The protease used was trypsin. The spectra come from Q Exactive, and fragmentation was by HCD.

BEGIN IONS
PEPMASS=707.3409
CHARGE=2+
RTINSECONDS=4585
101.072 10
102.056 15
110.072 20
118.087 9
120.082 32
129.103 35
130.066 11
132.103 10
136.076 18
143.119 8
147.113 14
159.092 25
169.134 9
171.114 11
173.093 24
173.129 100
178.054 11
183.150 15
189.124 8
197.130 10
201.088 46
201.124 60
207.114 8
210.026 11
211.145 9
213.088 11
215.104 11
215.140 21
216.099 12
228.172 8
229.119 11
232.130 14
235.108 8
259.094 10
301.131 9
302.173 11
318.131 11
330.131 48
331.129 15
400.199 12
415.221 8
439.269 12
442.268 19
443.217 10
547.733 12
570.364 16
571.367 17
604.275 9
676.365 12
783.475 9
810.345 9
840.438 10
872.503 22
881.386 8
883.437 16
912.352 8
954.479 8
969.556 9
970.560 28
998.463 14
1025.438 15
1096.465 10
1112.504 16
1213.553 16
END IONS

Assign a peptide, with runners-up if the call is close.
SLTNDWEEHLAV, very high

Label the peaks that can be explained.
- 118.087: y1
- 189.124: y2
- 439.269: y4
- 883.437: y7
- 998.463: y8
- 1112.504: y9
- 1213.553: y10
- 201.124: b2
- 302.173: b3
- 171.114: y2-H2O
- 547.733: b9-H2O++
- 604.275: b10-H2O++
- 173.129: a2
- 331.129: int(TND)
- 102.056: immonium E
- 110.072: immonium H
- 159.092: immonium W